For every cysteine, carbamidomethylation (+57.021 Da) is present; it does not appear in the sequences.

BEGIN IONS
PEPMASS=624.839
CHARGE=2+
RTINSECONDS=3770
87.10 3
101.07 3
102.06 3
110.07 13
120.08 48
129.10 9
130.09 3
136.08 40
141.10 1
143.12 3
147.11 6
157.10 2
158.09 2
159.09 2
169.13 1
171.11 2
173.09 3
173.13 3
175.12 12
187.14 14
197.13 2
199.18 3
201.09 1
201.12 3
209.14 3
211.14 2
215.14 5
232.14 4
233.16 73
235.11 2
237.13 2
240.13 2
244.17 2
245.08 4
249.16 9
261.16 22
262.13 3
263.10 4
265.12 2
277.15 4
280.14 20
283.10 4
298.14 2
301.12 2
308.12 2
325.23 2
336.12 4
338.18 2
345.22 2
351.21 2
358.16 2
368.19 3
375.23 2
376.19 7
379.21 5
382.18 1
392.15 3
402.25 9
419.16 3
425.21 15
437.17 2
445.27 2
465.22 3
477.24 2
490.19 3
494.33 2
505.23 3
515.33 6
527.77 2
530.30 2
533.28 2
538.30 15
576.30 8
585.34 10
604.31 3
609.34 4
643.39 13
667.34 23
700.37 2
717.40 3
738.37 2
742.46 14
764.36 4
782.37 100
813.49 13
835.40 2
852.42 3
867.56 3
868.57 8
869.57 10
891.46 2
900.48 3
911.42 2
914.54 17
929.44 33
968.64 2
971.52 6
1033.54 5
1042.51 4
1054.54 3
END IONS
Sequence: NGYTAVQLGIGR
Confidence: near certain, 99%
Modified residues: none
Formula: C54H89N17O17
Matched intensity: 19%
Measured neutral mass: 1247.663 Da
Order taken from the database: N1-Y3
Identified fragments:
m/z 175.12: y1
m/z 232.14: y2
m/z 345.22: y3
m/z 402.25: y4
m/z 515.33: y5
m/z 643.39: y6
m/z 742.46: y7
m/z 813.49: y8
m/z 914.54: y9
m/z 158.09: y1-17
m/z 530.30: y10-18^2
m/z 419.16: b4-17
m/z 490.19: b5-17
m/z 101.07: immonium Q
m/z 136.08: immonium Y
Probable co-eluting peptide: AAHVPLIVAINK (2+, m/z 623.39): y1 147.11, b3 280.14, b4 379.21, y4 445.27, y8 867.56

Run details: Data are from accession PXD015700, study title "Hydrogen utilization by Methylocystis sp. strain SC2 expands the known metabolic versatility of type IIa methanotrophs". This sample is of Methylocystis hydrogenophila origin. Sample details: strain: SC2; material: cells. Proteins were subjected to digestion with trypsin. Run on Q Exactive.